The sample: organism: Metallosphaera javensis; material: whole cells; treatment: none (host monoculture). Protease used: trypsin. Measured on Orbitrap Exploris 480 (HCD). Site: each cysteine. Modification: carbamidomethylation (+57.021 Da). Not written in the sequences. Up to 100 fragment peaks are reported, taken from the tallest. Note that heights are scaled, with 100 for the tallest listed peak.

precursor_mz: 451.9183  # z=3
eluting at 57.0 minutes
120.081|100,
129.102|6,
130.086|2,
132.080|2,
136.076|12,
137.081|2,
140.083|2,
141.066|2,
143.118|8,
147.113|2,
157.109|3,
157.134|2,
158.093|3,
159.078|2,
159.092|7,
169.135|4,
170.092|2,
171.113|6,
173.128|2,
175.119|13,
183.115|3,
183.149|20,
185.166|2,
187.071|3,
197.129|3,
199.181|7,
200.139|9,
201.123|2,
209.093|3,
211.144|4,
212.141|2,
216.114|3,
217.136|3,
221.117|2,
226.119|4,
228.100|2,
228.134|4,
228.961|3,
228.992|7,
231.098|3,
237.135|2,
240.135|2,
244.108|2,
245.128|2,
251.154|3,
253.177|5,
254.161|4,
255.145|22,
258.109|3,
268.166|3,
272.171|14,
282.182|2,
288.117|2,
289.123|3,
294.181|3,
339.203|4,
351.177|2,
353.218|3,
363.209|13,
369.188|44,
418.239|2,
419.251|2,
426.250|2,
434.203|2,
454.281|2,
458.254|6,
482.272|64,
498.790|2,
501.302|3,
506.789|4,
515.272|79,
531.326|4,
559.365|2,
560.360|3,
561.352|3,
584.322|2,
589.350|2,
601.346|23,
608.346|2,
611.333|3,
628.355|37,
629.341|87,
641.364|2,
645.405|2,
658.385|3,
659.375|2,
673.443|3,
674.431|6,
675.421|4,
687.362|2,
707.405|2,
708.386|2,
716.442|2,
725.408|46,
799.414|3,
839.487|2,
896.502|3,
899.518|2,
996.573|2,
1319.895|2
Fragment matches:
y1 +R: 175.12
y2 +P: 272.17
y3 +W: 458.25
y4 +G: 515.27
y5 +L: 628.36
y6 +P: 725.41
y6 2+: 363.21
b2 +RP: 254.16
b3 +D: 369.19
b4 +L: 482.27
b5 +F: 629.34
b8 +PLG: 896.50
y1-H2O: 157.11
y1-NH3: 158.09
y2-NH3: 255.15
y3-NH3 2+: 221.12
b2-NH3: 237.14
b3-H2O: 351.18
b5-H2O: 611.33
b6-H2O: 708.39
a4: 454.28
a5: 601.35
internal LG-CO: 143.12
internal LG: 171.11
internal PL-CO: 183.15
internal PL: 211.14
internal GW-CO: 216.11
internal GW: 244.11
internal FP: 245.13
internal PLG: 268.17
immonium F: 120.08
immonium W: 159.09
Best hit: RPDLFPLGWPR
Conf.: almost certain, 99%
Modified residues: none | Elemental formula: C65H96N18O14 | Mass error: -1.7 ppm | Bonds covered: 9 of 10 | Observed mass: 1352.733 Da